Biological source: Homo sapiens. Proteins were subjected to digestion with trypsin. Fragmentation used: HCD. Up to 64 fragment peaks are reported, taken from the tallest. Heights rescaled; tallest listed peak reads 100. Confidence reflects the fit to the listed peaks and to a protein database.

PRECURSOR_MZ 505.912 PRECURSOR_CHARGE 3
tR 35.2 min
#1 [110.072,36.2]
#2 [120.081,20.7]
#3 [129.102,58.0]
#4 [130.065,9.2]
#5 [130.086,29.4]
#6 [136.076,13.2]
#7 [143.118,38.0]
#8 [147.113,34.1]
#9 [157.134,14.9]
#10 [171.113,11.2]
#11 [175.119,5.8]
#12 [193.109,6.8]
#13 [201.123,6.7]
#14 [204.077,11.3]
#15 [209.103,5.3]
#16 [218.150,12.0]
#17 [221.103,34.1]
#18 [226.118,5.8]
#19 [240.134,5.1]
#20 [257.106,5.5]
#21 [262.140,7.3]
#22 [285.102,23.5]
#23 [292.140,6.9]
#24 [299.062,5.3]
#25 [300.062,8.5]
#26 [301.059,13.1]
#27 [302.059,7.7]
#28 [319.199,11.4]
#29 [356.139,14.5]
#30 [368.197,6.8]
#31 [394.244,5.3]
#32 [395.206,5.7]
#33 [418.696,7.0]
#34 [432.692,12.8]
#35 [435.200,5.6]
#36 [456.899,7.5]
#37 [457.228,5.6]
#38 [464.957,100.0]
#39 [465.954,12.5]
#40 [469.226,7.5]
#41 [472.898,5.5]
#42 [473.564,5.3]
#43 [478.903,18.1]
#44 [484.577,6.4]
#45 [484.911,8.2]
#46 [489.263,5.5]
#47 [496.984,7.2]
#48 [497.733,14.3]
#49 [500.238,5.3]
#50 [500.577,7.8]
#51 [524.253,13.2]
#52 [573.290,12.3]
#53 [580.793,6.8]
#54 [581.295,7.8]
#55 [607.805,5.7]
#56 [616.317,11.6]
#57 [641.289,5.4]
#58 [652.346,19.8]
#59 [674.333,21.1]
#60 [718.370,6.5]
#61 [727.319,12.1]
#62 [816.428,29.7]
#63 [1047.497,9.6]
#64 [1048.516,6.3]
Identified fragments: y1 at 147.11; y2 at 218.15; y3 at 319.20; y5 at 652.35; y6²⁺ at 395.21; y9 at 1047.50; y9²⁺ at 524.25; y10²⁺ at 580.79; y11²⁺ at 616.32; y12³⁺ at 456.90; b2 at 285.10; b3 at 356.14; b4 at 469.23; b7 at 727.32; b8²⁺ at 432.69; y1-H2O at 129.10; y1-NH3 at 130.09; y2-NH3 at 201.12; y11-NH3²⁺ at 607.81; b2-CH4SO at 221.10; b3-CH4SO at 292.14; a2 at 257.11; parent-CH4SO³⁺ at 484.58; parent-NH3³⁺ at 500.24; int(FWT) at 435.20; immonium H at 110.07; immonium F at 120.08; parent-CH4SO³⁺ M+1 at 484.91; parent-NH3³⁺ M+1 at 500.58; y10²⁺ M+1 at 581.30
First choice: M(ox)HAISGNHFWTAK
Confidence in the match: 99%
Modified residues: oxidation on M1; Molecular formula: C68H98N20O18S; Cleavages seen: 9 of 12; Protein: Disrupted in schizophrenia 1 protein (DISC1, Q9NRI5); Residues: 593-605; Protein's organism: Homo sapiens; Measured neutral mass: 1514.714 Da; Order not fixed by the main ion series: S5-N7, F9-W10